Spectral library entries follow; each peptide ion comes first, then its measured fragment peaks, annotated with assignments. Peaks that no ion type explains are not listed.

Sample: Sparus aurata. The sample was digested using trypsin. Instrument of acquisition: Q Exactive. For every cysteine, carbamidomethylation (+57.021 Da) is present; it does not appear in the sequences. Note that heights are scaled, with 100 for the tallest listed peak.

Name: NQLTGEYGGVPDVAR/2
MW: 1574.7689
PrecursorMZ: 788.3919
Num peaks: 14
175.118 31 y1
226.081 45 b2-NH3
243.109 100 b2
339.165 17 b3-NH3
345.223 50 y3
356.192 55 b3
457.240 12 b4
557.303 84 y5
713.391 23 y7
770.412 94 y8
933.474 90 y9
1119.536 78 y11
1220.590 79 y12
1333.672 50 y13
Match confidence: 0.99